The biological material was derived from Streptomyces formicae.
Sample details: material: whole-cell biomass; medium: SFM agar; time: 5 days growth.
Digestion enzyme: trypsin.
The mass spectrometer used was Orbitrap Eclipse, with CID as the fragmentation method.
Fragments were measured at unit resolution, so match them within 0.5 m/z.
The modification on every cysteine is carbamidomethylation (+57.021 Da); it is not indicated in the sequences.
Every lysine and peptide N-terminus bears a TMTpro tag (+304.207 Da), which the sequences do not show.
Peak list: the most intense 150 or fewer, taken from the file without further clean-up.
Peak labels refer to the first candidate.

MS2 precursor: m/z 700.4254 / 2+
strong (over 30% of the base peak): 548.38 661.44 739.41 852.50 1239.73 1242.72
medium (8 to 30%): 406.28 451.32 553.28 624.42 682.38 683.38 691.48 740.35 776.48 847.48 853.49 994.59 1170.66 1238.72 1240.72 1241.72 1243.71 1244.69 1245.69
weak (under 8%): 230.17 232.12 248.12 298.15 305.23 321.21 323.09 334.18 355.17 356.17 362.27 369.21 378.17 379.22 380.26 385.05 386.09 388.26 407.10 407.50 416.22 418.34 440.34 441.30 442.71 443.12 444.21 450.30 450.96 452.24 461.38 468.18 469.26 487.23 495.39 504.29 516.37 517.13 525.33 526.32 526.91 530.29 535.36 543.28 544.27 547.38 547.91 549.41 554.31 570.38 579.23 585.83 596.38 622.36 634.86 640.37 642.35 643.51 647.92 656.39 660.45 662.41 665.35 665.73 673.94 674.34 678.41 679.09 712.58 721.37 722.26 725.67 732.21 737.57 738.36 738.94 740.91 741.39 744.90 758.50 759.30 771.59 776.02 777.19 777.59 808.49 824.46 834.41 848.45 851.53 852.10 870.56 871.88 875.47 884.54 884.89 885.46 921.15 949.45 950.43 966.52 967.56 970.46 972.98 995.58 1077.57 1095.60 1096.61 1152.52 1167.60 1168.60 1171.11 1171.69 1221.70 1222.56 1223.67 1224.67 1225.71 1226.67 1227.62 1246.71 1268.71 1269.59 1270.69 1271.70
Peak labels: 451.32 y1, 548.38 y2, 661.44 y3, 776.48 y4, 847.48 y5, 994.59 y6, 406.28 b1, 553.28 b2, 624.42 b3, 739.41 b4, 852.50 b5, 643.51 y3-H2O, 535.36 b2-H2O, 824.46 a5, 691.48 p-H2O^2, 407.10 b1 iso1, 452.24 y1 iso1, 549.41 y2 iso1, 554.31 b2 iso1, 662.41 y3 iso1, 740.35 b4 iso1, 848.45 y5 iso1, 853.49 b5 iso1, 995.58 y6 iso1
Matches:
- TFADLPK: secure
PTMs: only the fixed ones; Calculated monoisotopic mass: 1398.8368 Da; Precursor error: -0.4 ppm; Intensity explained: 55%; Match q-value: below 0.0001; Protein: Adenylosuccinate synthetase (purA, A0A291QCP7); Residues the ladder does not order: none